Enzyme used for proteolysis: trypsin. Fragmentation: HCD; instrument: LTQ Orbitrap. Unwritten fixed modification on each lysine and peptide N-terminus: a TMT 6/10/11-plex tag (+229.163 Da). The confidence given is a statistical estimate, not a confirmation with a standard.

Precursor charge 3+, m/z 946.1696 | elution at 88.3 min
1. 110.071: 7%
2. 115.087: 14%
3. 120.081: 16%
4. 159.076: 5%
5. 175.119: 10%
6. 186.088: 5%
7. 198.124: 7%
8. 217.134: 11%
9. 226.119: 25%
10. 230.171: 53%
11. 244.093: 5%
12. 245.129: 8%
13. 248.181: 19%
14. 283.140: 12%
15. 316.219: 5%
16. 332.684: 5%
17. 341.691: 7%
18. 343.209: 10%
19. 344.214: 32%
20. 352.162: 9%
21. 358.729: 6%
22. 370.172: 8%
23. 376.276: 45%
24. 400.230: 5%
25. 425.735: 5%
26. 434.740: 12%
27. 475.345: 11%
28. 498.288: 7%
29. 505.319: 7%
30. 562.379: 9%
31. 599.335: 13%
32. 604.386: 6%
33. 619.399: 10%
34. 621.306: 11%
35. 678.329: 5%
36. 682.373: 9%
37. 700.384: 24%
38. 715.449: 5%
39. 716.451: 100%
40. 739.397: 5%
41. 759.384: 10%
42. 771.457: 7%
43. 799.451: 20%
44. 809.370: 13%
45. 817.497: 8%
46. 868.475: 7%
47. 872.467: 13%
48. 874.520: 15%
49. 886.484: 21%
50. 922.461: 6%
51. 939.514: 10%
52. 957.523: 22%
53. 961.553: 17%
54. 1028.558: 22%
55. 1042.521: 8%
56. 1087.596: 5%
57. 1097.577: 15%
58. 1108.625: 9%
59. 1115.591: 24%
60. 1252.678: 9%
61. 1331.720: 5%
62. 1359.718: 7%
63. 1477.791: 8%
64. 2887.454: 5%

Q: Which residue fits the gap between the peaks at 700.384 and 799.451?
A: gap=99.067; residue=valine (V); residue mass=99.068

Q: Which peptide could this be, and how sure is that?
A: NPGTTVSAASPFPQGSFSGTPGSVK - 99%

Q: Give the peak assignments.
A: y1 (376.276), y2 (475.345), y3 (562.379), y4 (619.399), y5 (716.451), y5 2+ (358.729), y6 (817.497), y7 (874.520), y8 (961.553), y9 (1108.625), y11 (1252.678), y13 (1477.791), y13 2+ (739.397), b1 (344.214), b3 (498.288), b4 (599.335), b5 (700.384), b6 (799.451), b7 (886.484), b8 (957.523), b9 (1028.558), b10 (1115.591), b12 (1359.718), b5-H2O (682.373), b7-H2O (868.475), b8-H2O (939.514), b10-H2O (1097.577), a1 (316.219), a6 (771.457), a10 (1087.596), a12 (1331.720), int. GT (159.076), int. QG (186.088), int. PQ-CO (198.124), int. PF-CO (217.134), int. PQ (226.119), int. PF (245.129), int. PQG (283.140), int. PQGS (370.172), imm F (120.081), whole tag (230.171)

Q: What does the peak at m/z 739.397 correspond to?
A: What appears at m/z 739.397 is y13 2+, namely the last 13 residues (PQGSFSGTPGSVK), charge 2+.

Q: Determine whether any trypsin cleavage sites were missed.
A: There are none.

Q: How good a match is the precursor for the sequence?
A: That is an error of +2.2 ppm, since the calculated m/z is 946.1676.

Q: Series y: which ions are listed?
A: y1, y2, y3, y4, y5, y6, y7, y8, y9, y11 and y13.